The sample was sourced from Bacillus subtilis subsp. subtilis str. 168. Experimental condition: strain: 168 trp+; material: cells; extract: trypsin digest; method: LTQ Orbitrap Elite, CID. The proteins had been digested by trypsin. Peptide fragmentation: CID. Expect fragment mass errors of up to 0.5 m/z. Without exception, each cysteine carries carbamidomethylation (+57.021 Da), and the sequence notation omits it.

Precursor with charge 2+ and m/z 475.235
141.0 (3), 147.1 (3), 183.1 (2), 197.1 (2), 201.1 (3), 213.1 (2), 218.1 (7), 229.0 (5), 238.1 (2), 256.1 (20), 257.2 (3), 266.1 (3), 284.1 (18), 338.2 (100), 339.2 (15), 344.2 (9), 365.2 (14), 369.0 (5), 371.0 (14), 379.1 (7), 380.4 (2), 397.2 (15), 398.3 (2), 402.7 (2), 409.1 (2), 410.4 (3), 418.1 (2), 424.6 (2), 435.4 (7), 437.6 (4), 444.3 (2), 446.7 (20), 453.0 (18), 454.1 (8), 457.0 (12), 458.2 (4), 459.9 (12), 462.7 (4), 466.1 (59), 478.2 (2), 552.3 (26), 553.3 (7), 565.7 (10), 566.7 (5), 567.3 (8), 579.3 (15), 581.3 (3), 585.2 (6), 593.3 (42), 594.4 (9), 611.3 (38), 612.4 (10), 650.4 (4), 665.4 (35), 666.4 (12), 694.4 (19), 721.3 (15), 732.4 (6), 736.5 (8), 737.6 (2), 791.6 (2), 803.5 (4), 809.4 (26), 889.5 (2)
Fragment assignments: y1+ (147.1), y2+ (218.1), y3+ (365.2), y4+ (478.2), y5+ (579.3), y6+ (694.4), y7+ (809.4), b2+ (141.0), b3+ (256.1), b4+ (371.0), b6+ (585.2), b7+ (732.4), b8+ (803.5), y2-NH3+ (201.1), b3-H2O+ (238.1), prec-H2O++ (466.1)
Proposed peptide: (+26)-GGDDTLFAK (prob. 65%)
Precursor neutral mass: 948.455 Da